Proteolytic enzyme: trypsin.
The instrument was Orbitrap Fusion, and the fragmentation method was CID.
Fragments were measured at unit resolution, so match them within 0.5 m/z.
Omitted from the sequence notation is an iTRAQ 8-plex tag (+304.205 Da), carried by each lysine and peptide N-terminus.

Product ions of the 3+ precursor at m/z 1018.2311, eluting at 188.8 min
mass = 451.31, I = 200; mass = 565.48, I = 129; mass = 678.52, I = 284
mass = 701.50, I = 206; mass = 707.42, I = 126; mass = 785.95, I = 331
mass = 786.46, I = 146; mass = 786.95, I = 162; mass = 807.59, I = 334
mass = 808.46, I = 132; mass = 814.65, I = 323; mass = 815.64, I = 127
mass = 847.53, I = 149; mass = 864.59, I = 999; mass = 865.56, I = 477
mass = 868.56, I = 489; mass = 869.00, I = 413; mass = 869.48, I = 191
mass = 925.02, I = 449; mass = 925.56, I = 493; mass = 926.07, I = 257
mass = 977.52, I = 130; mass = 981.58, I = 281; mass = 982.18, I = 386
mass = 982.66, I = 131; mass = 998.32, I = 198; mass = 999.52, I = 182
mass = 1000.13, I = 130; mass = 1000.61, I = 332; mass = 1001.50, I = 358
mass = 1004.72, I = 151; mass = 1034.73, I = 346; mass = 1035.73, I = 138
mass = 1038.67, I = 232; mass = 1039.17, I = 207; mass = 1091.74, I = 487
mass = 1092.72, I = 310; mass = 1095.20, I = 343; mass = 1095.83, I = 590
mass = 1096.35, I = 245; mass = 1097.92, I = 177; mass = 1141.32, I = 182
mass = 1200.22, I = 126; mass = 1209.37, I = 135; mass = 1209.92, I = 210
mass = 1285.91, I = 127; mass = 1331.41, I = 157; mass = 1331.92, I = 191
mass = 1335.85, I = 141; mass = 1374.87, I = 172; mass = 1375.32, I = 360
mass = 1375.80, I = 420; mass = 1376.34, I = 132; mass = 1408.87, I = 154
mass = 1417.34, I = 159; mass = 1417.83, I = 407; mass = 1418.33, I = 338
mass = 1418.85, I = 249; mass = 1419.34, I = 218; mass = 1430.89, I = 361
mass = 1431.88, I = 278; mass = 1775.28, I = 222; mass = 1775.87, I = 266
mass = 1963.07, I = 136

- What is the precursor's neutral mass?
  With 1.00728 as the proton mass, (m/z − 1.00728) × 3 = 3051.671 Da.

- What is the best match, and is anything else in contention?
  LIAVIGDEDTVTGFLLGGIGELNK
Confidence: very high

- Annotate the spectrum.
  451.31: y1+ +K; 565.48: y2+ +N; 678.52: y3+ +L; 807.59: y4+ +E; 864.59: y5+ +G; 977.52: y6+ +I; 1034.73: y7+ +G; 1091.74: y8+ +G; 701.50: b4+; 814.65: b5+ +I; 1331.92: b10+; 1430.89: b11+ +V; 868.56: b14++ +TGF; 925.02: b15++ +L; 981.58: b16++ +L; 1038.67: b18++ +GG; 1095.20: b19++ +I; 847.53: y5-NH3+; 785.95: b13-H2O++; 808.46: y4+ isotope; 815.64: b5+ isotope; 865.56: y5+ isotope; 1035.73: y7+ isotope; 1092.72: y8+ isotope; 1431.88: b11+ isotope

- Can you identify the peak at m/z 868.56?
  m/z: 868.56 | Ion: b14++ | Description: the first 14 residues (LIAVIGDEDTVTGF), charge 2+